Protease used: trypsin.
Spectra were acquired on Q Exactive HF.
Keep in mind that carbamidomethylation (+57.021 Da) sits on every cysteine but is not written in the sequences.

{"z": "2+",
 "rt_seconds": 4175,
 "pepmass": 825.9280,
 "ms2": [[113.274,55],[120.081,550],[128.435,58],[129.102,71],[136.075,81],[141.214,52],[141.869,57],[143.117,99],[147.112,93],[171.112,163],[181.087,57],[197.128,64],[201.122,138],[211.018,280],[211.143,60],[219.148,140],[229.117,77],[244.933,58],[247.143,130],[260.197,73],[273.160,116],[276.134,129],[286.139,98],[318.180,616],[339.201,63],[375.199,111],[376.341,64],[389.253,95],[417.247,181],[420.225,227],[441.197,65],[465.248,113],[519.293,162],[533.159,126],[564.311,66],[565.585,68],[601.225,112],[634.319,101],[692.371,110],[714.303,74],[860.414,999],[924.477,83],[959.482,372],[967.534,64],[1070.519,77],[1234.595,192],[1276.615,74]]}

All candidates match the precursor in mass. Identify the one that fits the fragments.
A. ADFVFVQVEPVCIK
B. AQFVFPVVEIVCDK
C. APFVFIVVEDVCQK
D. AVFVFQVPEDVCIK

The answer is D, AVFVFQVPEDVCIK.

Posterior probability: 99%
What each peak is: 120.081 -> Imm-F, 129.102 -> y1-H2O, 143.117 -> a2, 147.112 -> y1, 171.112 -> b2, 197.128 -> internal VP, 219.148 -> internal VF-CO, 247.143 -> internal VF, 260.197 -> y2, 276.134 -> internal FQ, 318.180 -> b3, 375.199 -> internal VFQ, 389.253 -> a4, 417.247 -> b4, 420.225 -> y3, 441.197 -> internal VPED, 519.293 -> y4, 564.311 -> b5, 601.225 -> internal PEDVC, 634.319 -> y5, 692.371 -> b6, 714.303 -> internal PEDVCI, 860.414 -> y7, 959.482 -> y8, 1070.519 -> y9-NH3, 1234.595 -> y10